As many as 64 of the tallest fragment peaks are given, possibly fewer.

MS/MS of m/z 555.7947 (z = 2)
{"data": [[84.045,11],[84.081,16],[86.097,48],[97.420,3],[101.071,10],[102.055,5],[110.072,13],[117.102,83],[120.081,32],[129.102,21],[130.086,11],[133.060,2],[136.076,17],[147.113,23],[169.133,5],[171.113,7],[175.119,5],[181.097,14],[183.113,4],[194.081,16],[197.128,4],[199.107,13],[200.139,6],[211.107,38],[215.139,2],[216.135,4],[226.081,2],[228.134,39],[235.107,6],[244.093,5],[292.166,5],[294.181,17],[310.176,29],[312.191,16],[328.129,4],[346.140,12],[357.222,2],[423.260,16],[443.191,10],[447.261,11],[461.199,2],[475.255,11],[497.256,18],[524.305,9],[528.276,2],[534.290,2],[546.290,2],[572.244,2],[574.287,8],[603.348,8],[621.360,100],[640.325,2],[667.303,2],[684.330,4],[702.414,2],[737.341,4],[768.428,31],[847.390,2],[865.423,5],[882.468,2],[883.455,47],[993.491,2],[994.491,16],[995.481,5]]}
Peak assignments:
147.113 → y_1+
310.176 → y_2+
423.260 → y_3+
524.305 → y_4+
621.360 → y_5+
768.428 → y_6+
883.455 → y_7+
228.134 → b_2+
129.102 → y_1-H2O+
130.086 → y_1-NH3+
292.166 → y_2-H2O+
603.348 → y_5-H2O+
994.491 → y_8-NH3+
497.256 → y_8-H2O++
211.107 → b_2-NH3+
200.139 → a_2+
171.113 → internal PT-CO
181.097 → internal PT-H2O
197.128 → internal TL-H2O
199.107 → internal PT
215.139 → internal TL
244.093 → internal QN[Deamidated]
294.181 → internal PTL-H2O
312.191 → internal PTL
461.199 → internal N[Deamidated]FPT
475.255 → internal PTLY
84.045 → immonium Q-NH3
84.081 → immonium K-NH3
86.097 → immonium L/I
101.071 → immonium Q
120.081 → immonium F
136.076 → immonium Y
995.481 → y_8-NH3+ isotope
Suggested sequence: VQN[Deamidated]FPTLYK [confident, 99%]
Theoretical neutral mass: 1109.5757 Da
Precursor mass error: -0.8 ppm
Share of listed intensity explained: 74%
Backbone bonds with an ion: 7 of 8
Neutral mass: 1109.575 Da

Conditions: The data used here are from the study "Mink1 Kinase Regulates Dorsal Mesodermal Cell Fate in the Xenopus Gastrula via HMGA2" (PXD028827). The sample was obtained from Xenopus tropicalis. Sample details: material: whole embryo lysate, soluble fraction; genotype: wild type; treatment: uninjected control; time: stage 10. The peptides were measured on LTQ Orbitrap Elite.